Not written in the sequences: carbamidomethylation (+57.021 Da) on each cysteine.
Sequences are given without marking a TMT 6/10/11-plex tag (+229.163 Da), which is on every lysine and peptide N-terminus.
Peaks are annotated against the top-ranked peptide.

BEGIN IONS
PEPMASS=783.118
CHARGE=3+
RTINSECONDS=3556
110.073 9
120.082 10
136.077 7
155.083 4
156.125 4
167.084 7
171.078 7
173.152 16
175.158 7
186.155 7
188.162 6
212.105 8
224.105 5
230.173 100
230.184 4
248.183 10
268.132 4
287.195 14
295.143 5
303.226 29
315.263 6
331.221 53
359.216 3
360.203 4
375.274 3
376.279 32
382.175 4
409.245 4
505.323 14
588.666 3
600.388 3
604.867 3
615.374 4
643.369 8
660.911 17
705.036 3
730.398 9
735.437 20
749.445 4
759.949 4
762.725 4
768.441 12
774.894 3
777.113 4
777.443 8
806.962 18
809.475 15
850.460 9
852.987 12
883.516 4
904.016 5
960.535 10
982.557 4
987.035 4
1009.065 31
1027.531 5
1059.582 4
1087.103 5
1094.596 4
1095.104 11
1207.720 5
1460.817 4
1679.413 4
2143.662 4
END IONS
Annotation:
ion	m/z
y1+	376.279
y2+	505.323
y4+	735.437
y5+	850.460
y6+	1207.720
y7++	660.911
y10++	809.475
y11++	852.987
y13++	960.535
y14++	1009.065
b1+	331.221
b4+	643.369
b5+	730.398
b8+	1027.531
b10++	749.445
b11++	806.962
y4-H2O++	359.216
a1+	303.226
a4+	615.374
precursor-H2O+++	777.113
precursor-NH3+++	777.443
int. PN	212.105
int. PAELKD	883.516
intact tag	230.173
Likeliest peptide: TPNTSPAELKDMVEK [99%]
Explained intensity: 65%
Cleavages seen: 10 of 14
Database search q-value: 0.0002
Neutral mass: 2346.332 Da

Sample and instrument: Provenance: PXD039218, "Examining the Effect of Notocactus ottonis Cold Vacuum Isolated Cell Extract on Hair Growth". Experimental condition: organism: Mus musculus; material: skin; treatment: vehicle (propylene glycol, ethanol, water); time: 1 week; fraction: 4. Proteolysis: trypsin. Instrument: Q Exactive (fragmentation by HCD).